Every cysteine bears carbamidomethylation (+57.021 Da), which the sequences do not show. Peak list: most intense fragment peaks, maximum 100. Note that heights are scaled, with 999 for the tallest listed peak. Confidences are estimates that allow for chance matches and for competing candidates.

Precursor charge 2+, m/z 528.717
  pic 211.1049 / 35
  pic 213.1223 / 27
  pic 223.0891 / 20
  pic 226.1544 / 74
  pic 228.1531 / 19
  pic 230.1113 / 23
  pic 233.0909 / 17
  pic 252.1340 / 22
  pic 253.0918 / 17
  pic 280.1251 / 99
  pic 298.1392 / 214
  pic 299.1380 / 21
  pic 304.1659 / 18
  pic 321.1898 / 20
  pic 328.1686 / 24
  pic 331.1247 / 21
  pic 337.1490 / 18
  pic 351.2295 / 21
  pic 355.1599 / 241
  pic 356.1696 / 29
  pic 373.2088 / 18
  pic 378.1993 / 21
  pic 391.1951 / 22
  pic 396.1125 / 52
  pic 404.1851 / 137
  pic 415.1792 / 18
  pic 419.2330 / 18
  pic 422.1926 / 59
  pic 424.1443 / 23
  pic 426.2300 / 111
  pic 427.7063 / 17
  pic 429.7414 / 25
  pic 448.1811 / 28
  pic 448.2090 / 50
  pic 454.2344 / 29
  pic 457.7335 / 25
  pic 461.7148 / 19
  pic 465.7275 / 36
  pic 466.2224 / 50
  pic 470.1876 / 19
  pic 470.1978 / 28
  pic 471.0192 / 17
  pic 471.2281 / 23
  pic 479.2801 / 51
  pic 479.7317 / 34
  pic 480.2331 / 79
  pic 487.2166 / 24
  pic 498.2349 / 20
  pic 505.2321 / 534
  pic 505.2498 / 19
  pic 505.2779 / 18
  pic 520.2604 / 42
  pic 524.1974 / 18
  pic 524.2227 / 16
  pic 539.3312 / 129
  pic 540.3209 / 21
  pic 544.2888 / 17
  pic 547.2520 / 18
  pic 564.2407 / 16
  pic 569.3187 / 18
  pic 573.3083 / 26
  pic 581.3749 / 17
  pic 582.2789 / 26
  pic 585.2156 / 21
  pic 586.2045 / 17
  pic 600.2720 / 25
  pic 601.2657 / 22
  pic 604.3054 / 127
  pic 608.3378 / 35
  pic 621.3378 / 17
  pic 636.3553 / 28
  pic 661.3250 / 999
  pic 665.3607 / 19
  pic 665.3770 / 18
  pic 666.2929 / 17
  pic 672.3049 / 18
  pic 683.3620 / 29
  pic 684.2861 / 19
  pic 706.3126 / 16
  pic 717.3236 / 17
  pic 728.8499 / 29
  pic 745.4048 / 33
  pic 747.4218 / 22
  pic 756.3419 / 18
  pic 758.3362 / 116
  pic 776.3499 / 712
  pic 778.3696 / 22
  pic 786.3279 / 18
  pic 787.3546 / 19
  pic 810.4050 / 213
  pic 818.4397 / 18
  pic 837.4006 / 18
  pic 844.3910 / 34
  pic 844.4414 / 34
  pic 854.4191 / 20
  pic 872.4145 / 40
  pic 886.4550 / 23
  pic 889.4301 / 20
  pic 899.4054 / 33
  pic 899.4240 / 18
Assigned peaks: y3 at 404.1851 | y4 at 505.2321 | y5 at 604.3054 | y6 at 661.3250 | y7 at 776.3499 | y8 at 889.4301 | b3 at 396.1125 | y4-H2O at 487.2166 | y7-H2O at 758.3362 | y8-NH3 at 872.4145 | b3-H3PO4 at 298.1392 | b4-H3PO4 at 355.1599 | a2 at 253.0918 | precursor-H3PO4(2+) at 479.7317 | int TND at 331.1247
Candidates, best first:
* S(ph)LDGVTNDR, probability 99%
Matched intensity: 56%
Bond coverage: 6 of 8
From protein: 7-dehydrocholesterol reductase (DHCR7, Q9UBM7)
Organism: Homo sapiens
Observed mass: 1055.419 Da
Residues the ladder does not order: N7-R9

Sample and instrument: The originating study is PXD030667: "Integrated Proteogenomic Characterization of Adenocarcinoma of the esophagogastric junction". This sample is of Homo sapiens origin. The peptides come from proteins digested with trypsin. What were the spectra measured on? autoflex.